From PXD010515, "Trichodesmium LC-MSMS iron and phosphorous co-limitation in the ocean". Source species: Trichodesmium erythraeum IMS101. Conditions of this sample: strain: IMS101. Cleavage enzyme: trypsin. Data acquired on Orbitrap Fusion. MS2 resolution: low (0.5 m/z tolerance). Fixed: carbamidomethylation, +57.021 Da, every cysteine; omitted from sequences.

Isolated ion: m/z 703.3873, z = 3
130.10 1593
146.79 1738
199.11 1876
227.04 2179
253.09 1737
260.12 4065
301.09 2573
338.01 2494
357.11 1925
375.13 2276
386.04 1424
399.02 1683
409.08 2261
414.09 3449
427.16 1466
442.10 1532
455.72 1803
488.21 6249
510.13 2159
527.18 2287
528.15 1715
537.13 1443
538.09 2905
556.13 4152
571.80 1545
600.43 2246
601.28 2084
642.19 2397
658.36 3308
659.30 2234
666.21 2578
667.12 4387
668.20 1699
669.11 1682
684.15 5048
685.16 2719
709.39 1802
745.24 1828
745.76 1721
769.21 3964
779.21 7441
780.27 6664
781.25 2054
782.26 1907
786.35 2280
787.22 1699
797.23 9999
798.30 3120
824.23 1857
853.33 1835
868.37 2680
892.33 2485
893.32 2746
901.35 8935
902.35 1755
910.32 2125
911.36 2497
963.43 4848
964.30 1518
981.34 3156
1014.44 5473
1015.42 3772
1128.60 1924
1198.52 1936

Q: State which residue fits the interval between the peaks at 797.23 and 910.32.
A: The residue mass of leucine or isoleucine (L/I) is 113.08, which matches the gap of 113.09.

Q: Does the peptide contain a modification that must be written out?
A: No.

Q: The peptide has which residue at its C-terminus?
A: That is lysine (K).

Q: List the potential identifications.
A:
#1 QPEAEEIIAILDQGIIDIK (confident)

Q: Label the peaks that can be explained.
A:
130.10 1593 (?)
146.79 1738 (?)
199.11 1876 (?)
227.04 2179 (?)
253.09 1737 (?)
260.12 4065 (y2+)
301.09 2573 (y5++)
338.01 2494 (b3-NH3+)
357.11 1925 (y3-H2O+)
375.13 2276 (y3+)
386.04 1424 (?)
399.02 1683 (?)
409.08 2261 (b4-NH3+)
414.09 3449 (?)
427.16 1466 (?)
442.10 1532 (?)
455.72 1803 (?)
488.21 6249 (y4+)
510.13 2159 (?)
527.18 2287 (?)
528.15 1715 (?)
537.13 1443 (b5-H2O+)
538.09 2905 (b5-NH3+)
556.13 4152 (?)
571.80 1545 (?)
600.43 2246 (?)
601.28 2084 (y5+)
642.19 2397 (?)
658.36 3308 (y6+)
659.30 2234 (?)
666.21 2578 (b6-H2O+)
667.12 4387 (b6-NH3+)
668.20 1699 (b6-NH3+ M+1)
669.11 1682 (?)
684.15 5048 (b6+)
685.16 2719 (b6+ M+1)
709.39 1802 (?)
745.24 1828 (b14-H2O++)
745.76 1721 (?)
769.21 3964 (?)
779.21 7441 (b7-H2O+)
780.27 6664 (?)
781.25 2054 (?)
782.26 1907 (?)
786.35 2280 (y7+)
787.22 1699 (?)
797.23 9999 (b7+)
798.30 3120 (b7+ M+1)
824.23 1857 (?)
853.33 1835 (?)
868.37 2680 (y16-H2O++)
892.33 2485 (b8-H2O+)
893.32 2746 (b8-NH3+)
901.35 8935 (y8+)
902.35 1755 (y8+ M+1)
910.32 2125 (b8+)
911.36 2497 (?)
963.43 4848 (?)
964.30 1518 (?)
981.34 3156 (b9+ or b18++)
1014.44 5473 (y9+)
1015.42 3772 (y9+ M+1)
1128.60 1924 (?)
1198.52 1936 (y11+)

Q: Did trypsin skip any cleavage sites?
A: Missed cleavages: none.

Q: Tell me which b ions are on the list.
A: b6, b7 and b8.

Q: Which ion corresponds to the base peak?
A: m/z 797.23 is identified as b7+, representing the first 7 residues (QPEAEEI), charge 1+.